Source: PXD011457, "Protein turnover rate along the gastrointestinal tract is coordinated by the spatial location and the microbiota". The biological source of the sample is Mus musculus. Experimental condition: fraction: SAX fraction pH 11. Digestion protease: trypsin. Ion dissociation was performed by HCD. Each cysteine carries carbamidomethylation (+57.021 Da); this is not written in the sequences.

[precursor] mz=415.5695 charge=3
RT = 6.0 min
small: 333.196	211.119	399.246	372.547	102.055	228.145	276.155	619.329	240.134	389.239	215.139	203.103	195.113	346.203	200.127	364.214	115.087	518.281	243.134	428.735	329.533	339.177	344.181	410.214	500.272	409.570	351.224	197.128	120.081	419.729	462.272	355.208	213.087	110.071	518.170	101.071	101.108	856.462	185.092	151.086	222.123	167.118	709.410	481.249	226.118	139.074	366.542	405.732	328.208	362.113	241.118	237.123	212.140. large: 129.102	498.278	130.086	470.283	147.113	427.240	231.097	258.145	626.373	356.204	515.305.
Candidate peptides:
  ARQAAKTEIEK [secure]
Modifications: none | Precursor mass error: -1.4 ppm | Matched intensity: 78% | Cleavages seen: 9 of 10 | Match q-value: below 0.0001 | Source protein: Proteasome subunit alpha type-3 (Psma3, O70435) | Residues the ladder does not order: A1-R2
Assigned peaks:
| m/z | ion |
|---|---|
| 129.102 | y1-H2O |
| 498.278 | b5 |
| 130.086 | y1-NH3 |
| 470.283 | a5 |
| 147.113 | y1 |
| 427.240 | b4 |
| 231.097 | internal TE |
| 258.145 | y2-H2O |
| 626.373 | b6 |
| 356.204 | b3 |
| 211.119 | b2-NH3 |
| 399.246 | a4 |
| 102.055 | imm. E |
| 228.145 | b2 |
| 276.155 | y2 |
| 619.329 | y5 |
| 389.239 | y3 |
| 215.139 | internal EI-CO |
| 203.103 | internal TE-CO |
| 364.214 | b7++ |
| 518.281 | y4 |
| 243.134 | internal EI |
| 428.735 | b8++ |
| 339.177 | b3-NH3 |
| 344.181 | internal TEI |
| 410.214 | b4-NH3 |
| 500.272 | y4-H2O |
| 409.570 | parent-H2O+++ |
| 419.729 | b8-H2O++ |
| 355.208 | b7-H2O++ |
| 213.087 | internal TE-H2O |
| 101.071 | imm. Q |
| 101.108 | imm. K |
| 856.462 | b8 |
| 709.410 | b7-H2O |
| 481.249 | b5-NH3 |
| 328.208 | a3 |